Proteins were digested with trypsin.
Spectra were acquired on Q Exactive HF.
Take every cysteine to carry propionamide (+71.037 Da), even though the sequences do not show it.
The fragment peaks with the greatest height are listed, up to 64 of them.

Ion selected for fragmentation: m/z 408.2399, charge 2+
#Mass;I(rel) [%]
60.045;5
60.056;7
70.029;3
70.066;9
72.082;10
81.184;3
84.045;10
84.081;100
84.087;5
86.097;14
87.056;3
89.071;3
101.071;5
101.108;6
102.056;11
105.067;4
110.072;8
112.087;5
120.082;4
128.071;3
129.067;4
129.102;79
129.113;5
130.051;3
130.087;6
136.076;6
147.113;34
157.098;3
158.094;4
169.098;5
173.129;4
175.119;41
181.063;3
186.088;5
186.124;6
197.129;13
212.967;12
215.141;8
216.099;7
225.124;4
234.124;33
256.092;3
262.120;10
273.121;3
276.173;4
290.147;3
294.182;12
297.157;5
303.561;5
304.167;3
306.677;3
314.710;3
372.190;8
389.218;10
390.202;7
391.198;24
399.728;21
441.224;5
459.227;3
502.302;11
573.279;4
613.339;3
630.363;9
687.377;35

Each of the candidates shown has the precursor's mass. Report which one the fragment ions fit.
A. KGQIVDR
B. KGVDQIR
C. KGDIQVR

A: KGQIVDR.

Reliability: confident
Annotation: y1 175.119; y2 290.147; y3 389.218; y4 502.302; y5 630.363; y6 687.377; b2 186.124; y1-NH3 158.094; y2-NH3 273.121; y3-NH3 372.190; y5-NH3 613.339; y5-H2O++ 306.677; b2-NH3 169.098; b3-NH3 297.157; a1 101.108; prec-NH3++ 399.728; imm. V 72.082; imm. Q-NH3 84.045; imm. K-NH3 84.081; imm. L/I 86.097; imm. Q 101.071; imm. R-NH3 112.087; imm. R 129.113